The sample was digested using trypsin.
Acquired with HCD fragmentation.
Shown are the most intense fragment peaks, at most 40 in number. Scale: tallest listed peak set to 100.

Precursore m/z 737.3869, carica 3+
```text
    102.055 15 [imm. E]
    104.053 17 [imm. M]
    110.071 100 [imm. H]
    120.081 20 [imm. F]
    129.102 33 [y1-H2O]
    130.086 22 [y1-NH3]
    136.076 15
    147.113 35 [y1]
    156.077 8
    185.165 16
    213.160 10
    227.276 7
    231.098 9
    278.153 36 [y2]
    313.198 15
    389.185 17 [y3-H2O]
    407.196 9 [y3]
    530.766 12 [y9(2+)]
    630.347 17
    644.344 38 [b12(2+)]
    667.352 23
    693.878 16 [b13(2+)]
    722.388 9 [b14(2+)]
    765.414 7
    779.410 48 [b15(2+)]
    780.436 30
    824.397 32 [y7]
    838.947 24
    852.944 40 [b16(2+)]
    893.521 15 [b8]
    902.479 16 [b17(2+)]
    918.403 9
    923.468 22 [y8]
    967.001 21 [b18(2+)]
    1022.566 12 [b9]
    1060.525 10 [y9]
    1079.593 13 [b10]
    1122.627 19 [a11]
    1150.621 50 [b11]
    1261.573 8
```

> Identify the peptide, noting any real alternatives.
LRPGAELREGAHVGNFVEMK
Confidence: very strong, 99%

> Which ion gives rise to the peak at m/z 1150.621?
Identity of m/z 1150.621: b11 - the first 11 residues (LRPGAELREGA), charge 1+.

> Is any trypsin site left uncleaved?
The number of missed sites is 1: after R8.